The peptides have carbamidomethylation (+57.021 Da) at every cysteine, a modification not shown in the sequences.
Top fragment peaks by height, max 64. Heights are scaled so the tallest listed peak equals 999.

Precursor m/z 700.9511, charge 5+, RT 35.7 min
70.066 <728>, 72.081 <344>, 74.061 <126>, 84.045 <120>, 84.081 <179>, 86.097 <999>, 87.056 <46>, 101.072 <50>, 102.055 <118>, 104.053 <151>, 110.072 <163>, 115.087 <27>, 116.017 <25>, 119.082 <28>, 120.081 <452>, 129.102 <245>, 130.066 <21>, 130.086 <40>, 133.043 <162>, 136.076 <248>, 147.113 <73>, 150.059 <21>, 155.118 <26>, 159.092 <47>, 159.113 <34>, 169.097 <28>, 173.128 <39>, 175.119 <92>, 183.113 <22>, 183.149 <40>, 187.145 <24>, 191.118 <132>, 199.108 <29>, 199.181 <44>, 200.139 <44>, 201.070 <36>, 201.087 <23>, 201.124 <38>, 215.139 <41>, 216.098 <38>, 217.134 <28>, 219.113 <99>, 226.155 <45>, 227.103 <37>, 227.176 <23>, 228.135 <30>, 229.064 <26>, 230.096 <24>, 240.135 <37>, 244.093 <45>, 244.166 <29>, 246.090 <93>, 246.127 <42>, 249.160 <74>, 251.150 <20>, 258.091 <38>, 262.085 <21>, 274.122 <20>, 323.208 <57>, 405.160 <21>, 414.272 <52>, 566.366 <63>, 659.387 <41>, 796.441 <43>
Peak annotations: [(175.119, "y(1)"), (659.387, "y(5)"), (796.441, "y(6)"), (246.090, "b(2)"), (229.064, "b(2)-NH3"), (187.145, "int. LT-CO"), (200.139, "int. LN-CO"), (201.087, "int. AE"), (215.139, "int. LT"), (216.098, "int. NE-CO"), (226.155, "int. PK"), (228.135, "int. LN"), (244.093, "int. NE"), (246.127, "int. CL-CO"), (251.150, "int. LH"), (262.085, "int. TC"), (274.122, "int. CL"), (323.208, "int. PPK"), (70.066, "immonium P"), (72.081, "immonium V"), (74.061, "immonium T"), (84.045, "immonium E-H2O"), (84.081, "immonium K-NH3"), (86.097, "immonium L/I"), (87.056, "immonium N"), (102.055, "immonium E"), (104.053, "immonium M"), (110.072, "immonium H"), (120.081, "immonium F"), (133.043, "immonium C(cam)")]
Proposed peptide: MNPPKFSKVEDMAELTCLNEASVLHNLKER, 60% / something unlisted, 40%
Observed mass: 3499.719 Da

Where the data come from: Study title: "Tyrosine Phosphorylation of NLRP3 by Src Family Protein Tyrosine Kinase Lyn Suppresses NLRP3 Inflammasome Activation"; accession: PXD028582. Taxon: Mus musculus. Digestion enzyme: trypsin. Acquisition instrument: Q Exactive HF.